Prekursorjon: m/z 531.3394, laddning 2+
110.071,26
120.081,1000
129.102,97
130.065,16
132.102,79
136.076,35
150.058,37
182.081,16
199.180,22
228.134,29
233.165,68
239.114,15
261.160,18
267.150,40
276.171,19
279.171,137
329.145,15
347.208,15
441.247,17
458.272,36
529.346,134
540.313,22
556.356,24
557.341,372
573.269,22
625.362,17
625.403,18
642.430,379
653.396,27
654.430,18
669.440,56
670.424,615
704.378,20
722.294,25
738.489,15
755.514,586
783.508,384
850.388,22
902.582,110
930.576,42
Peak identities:
- 132.10: y1
- 279.17: y2
- 458.27: b4
- 557.34: b5
- 670.42: b6
- 783.51: b7
- 930.58: b8
- 261.16: y2-H2O
- 441.25: b4-NH3
- 540.31: b5-NH3
- 653.40: b6-NH3
- 529.35: a5
- 642.43: a6
- 755.51: a7
- 902.58: a8
- 120.08: imm F
Best match: RTISVILFL
Est. probability: 99%
Elemental formula: C51H88N12O12; Theoretical neutral mass: 1060.6645 Da; Precursor error: -0.2 ppm; Backbone bonds with an ion: 5 of 8; Organism: Homo sapiens; Stretches of unproven order: R1-S4

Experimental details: Sample organism: Homo sapiens. Sample conditions: material: lung tumor tissue; clinical group: non-small cell lung carcinoma; extract: MHC class I immunoprecipitation (W6/32), eluted peptides. Which protease was used? None; the peptides were measured undigested. Measured on orbitrap.